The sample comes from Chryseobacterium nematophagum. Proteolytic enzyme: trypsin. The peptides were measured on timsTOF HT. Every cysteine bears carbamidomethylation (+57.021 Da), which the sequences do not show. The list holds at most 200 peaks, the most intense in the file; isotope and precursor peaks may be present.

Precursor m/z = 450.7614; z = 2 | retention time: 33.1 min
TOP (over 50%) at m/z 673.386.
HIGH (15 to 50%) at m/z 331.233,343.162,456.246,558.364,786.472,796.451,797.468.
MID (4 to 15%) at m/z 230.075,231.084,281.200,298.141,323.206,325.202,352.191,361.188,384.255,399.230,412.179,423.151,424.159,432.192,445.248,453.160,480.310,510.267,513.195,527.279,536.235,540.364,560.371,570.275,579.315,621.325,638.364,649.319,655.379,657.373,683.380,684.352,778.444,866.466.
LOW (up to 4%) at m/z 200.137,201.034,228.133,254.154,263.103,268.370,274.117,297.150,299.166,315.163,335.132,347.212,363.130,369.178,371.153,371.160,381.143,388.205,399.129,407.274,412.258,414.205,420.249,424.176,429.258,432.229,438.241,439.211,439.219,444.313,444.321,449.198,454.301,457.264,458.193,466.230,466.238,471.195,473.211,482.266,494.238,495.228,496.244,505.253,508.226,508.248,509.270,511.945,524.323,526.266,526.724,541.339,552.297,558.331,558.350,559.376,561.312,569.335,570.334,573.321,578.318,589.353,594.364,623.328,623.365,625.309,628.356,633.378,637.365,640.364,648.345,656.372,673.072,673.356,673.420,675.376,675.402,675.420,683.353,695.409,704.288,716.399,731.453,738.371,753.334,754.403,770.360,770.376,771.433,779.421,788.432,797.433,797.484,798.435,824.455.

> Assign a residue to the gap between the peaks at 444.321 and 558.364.
Gap 114.043: asparagine (N), residue mass 114.043.

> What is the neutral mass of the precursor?
Result 899.508 Da; calc: (m/z − 1.00728) × 2.

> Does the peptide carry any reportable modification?
None.

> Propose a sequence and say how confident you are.
NIDNILAK
Confidence: 99%

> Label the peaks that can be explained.
y3 331.23, y4 444.32, y5 558.36, y6 673.39, y7 786.47, b2 228.13, b3 343.16, b6 683.38, b7 754.40, y5-NH3 541.34, y6-H2O 655.38, y6-NH3 656.37, a2 200.14, a3 315.16, int NILA 412.26, int IDNI 456.25

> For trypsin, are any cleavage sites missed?
Zero missed sites.

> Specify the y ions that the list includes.
y3, y4, y5, y6 and y7.